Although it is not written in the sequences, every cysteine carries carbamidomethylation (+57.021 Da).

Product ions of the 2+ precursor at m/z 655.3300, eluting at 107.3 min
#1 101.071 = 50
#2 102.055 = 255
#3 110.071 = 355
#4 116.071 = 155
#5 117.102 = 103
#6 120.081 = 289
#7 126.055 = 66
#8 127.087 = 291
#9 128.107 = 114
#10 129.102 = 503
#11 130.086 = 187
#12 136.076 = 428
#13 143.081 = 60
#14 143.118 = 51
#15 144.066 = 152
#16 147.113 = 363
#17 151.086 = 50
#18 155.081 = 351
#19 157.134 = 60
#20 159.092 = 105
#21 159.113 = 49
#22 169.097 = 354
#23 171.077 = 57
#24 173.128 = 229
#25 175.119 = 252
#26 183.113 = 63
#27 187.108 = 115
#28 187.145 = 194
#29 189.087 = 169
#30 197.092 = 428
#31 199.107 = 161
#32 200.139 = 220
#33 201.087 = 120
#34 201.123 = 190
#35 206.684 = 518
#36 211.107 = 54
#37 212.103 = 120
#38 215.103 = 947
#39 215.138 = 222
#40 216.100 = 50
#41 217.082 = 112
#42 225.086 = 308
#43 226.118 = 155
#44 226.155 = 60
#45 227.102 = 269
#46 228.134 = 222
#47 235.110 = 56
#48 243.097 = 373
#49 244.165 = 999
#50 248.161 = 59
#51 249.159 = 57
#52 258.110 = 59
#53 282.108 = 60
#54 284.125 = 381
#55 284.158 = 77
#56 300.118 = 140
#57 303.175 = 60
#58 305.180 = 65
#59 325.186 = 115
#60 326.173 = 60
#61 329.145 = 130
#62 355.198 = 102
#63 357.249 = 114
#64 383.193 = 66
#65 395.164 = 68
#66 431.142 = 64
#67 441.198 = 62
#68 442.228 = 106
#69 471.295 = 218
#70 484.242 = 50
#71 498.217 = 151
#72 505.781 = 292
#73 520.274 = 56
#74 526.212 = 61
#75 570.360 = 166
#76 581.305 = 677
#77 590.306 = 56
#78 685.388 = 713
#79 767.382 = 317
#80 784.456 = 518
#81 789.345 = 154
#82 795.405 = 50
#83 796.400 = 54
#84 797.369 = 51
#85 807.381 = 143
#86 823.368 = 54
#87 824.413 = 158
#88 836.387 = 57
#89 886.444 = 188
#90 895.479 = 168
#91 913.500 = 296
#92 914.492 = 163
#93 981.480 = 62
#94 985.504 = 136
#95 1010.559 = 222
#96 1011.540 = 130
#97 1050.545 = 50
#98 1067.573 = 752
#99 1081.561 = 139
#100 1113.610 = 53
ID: [Acetyl]-AEGPEVDVNLPK
Probability correct: 99%
Also possible: none
Modified residues: acetylation on the N-terminus; Elemental formula: C57H92N14O21; Precursor error: -8.2 ppm; Bond coverage: 10 of 11
Interpreted peaks: 102.055 E immonium, 129.102 y1-H2O, 130.086 y1-NH3, 147.113 y1, 215.103 a2, 225.086 b2-H2O, 226.155 y2-H2O, 243.097 b2, 244.165 y2, 282.108 b3-H2O, 284.125 int. EGP, 300.118 b3, 325.186 int. NLP, 326.173 int. PEV, 329.145 int. DVN, 357.249 y3, 383.193 int. GPEV, 441.198 int. PEVD, 442.228 int. DVNL, 471.295 y4, 498.217 a5, 505.781 y9++, 526.212 b5, 570.360 y5, 685.388 y6, 784.456 y7, 913.500 y8, 1010.559 y9, 1050.545 y10-NH3, 1067.573 y10

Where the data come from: This one is from Homo sapiens. The sample: strain: OVISE; material: cultured cells; genotype: ARID1A mutant with tet-inducible wild-type ARID1A; treatment: vehicle (DMSO); time: 96 h; medium: RPMI 1640 with 10% fetal calf serum. Proteins were cut into peptides with trypsin. Fragmentation was carried out by HCD.